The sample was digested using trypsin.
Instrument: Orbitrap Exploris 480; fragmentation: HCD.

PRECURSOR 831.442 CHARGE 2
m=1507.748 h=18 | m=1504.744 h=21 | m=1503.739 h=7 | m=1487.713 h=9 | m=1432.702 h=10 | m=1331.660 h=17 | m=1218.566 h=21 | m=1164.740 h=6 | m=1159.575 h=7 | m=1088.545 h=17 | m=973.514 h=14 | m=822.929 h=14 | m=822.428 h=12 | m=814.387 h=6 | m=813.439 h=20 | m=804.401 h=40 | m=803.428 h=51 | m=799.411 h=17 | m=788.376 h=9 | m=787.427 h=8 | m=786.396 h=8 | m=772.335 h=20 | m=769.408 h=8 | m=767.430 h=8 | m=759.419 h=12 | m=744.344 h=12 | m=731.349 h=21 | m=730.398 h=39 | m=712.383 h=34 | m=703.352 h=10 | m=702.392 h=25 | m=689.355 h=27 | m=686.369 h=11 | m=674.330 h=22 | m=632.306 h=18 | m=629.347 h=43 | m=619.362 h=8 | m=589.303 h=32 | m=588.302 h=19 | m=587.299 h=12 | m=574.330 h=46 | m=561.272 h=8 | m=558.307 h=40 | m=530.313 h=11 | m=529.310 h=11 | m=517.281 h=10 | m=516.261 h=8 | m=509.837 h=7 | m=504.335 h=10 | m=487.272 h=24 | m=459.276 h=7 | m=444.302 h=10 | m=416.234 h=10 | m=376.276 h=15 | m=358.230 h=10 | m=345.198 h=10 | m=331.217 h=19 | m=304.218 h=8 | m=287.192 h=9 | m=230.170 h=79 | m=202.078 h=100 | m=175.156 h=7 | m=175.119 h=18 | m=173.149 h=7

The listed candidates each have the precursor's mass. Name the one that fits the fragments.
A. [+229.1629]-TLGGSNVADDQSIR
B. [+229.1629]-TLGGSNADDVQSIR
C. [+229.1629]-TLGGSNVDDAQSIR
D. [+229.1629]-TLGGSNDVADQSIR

C, [+229.1629]-TLGGSNVDDAQSIR. Matched b and y fragment ions: 7 for A, 7 for B, 11 for C and 9 for D.

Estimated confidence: good
Peak assignments: 175.119 = y1+, 230.170 = tag ion, 331.217 = b1+, 444.302 = b2+, 574.330 = y5+, 689.355 = y6+, 759.419 = b6+, 822.428 = p-H2O++, 822.929 = p-NH3++, 973.514 = b8+, 1088.545 = b9+, 1159.575 = b10+, 1218.566 = y12+, 1331.660 = y13+